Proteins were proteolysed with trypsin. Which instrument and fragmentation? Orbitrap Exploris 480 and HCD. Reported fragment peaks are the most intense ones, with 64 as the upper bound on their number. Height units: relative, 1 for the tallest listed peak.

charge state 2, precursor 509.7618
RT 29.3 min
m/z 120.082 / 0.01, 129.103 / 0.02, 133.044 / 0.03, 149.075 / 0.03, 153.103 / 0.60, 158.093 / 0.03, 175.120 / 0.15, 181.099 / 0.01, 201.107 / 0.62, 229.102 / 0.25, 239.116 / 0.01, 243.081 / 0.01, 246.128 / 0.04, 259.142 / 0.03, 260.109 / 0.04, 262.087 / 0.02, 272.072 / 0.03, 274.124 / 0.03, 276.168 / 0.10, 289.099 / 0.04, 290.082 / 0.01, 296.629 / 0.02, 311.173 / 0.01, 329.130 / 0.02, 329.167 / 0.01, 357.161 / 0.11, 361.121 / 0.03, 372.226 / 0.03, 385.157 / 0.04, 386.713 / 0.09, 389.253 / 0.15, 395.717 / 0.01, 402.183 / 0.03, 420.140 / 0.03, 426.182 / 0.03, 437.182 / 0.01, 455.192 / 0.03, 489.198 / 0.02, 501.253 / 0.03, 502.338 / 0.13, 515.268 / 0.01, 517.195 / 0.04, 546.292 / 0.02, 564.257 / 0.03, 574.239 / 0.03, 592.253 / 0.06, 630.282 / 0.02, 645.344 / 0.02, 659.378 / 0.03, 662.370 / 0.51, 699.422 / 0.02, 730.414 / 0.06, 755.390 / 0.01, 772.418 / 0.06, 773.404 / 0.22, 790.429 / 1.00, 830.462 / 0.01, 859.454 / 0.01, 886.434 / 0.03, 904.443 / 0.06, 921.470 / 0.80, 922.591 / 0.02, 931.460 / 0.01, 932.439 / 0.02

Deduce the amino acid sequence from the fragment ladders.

The precursor at m/z 509.7618, charge 2+, has a neutral mass of 1017.509 Da.

y series, C-terminal end first, starting from the mass of water plus a proton (19.018):
y1 175.120: +156.102 = R
y2 276.168: +101.048 = T
y3 389.253: +113.085 = L/I
y4 502.338: +113.085 = L/I
y5 662.370: +160.032 = C(+57.02)
y6 790.429: +128.059 = Q
y7 921.470: +131.041 = M
Step from the last y ion to MH+: 97.05 = P

b series (read from the N-terminus; start 1.007, a proton):
b2 229.102: +228.095 = perhaps D + L/I, or E + V, or M + P, or N + N (order unknown)
b3 357.161: +128.059 = Q
b4 517.195: +160.034 = C(+57.02)
b5 630.282: +113.087 = L/I
What is left from the last b ion to MH+ less water: 370.22 = a gap (residues unknown)

So the match is PMQC[Carbamidomethyl]ILTR, and its mass works out to 1017.510 Da. Telling L from I takes more than these masses.

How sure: secure, 99%
Fragment matches:
133.044: imm. C(cam)
158.093: y(1)-NH3
175.120: y(1)
201.107: a(2)
229.102: b(2)
246.128: C[Carbamidomethyl]I-CO internal
259.142: y(2)-NH3
260.109: MQ internal
274.124: C[Carbamidomethyl]I internal
276.168: y(2)
289.099: QC[Carbamidomethyl] internal
329.167: a(3)
357.161: b(3)
372.226: y(3)-NH3
386.713: y(6)-H2O^2+
389.253: y(3)
395.717: y(6)^2+
402.183: QC[Carbamidomethyl]I internal
420.140: MQC[Carbamidomethyl] internal
489.198: a(4)
501.253: prec-NH3^2+
502.338: y(4)
515.268: QC[Carbamidomethyl]IL internal
517.195: b(4)
630.282: b(5)
645.344: y(5)-NH3
662.370: y(5)
772.418: y(6)-H2O
773.404: y(6)-NH3
790.429: y(6)
904.443: y(7)-NH3
921.470: y(7)